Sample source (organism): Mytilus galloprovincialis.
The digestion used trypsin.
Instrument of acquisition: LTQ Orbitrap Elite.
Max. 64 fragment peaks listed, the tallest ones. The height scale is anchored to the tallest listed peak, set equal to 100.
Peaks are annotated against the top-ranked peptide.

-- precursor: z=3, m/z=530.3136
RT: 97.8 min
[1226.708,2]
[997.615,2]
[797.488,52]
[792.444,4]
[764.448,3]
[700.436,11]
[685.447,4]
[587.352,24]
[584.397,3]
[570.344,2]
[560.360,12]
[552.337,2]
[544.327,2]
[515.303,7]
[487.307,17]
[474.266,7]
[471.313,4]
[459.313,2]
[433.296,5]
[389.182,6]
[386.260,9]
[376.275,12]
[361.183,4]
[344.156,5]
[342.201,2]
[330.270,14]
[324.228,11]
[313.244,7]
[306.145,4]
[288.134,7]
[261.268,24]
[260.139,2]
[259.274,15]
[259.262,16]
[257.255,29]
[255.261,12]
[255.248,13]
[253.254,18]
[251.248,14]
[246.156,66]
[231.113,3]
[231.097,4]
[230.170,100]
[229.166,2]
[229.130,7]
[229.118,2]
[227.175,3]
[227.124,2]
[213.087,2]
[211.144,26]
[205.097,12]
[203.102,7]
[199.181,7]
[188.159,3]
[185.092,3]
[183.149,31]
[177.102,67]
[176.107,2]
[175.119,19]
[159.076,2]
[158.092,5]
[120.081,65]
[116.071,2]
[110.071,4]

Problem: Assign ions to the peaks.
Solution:
  175.119 y1 +R
  246.156 y2 +A
  361.183 y3 +D
  474.266 y4 +I
  587.352 y5 +I
  700.436 y6 +I
  797.488 y7 +P
  205.097 b2 +GF
  306.145 b3 +T
  792.444 b5 +EK[+229.1629]
  158.092 y1-17
  229.130 y2-17
  344.156 y3-17
  288.134 b3-18
  177.102 a2
  764.448 a5
  183.149 internal-PI-28
  199.181 internal-II-28
  203.102 internal-TE-28
  211.144 internal-PI
  213.087 internal-TE-18
  227.175 internal-II
  229.118 internal-ID
  231.097 internal-TE
  324.228 internal-PII
  342.201 internal-IID
  459.313 internal-EK[+229.1629]-28
  487.307 internal-EK[+229.1629]
  552.337 internal-PIIID
  120.081 imm F
  230.170 intact tag

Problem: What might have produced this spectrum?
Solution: GFTEK[+229.1629]PIIIDAR - 0.99

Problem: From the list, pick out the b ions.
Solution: b2, b3 and b5.

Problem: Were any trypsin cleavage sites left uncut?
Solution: No.

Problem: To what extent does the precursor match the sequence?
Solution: The computed m/z is 530.3135; the error is therefore +0.1 ppm.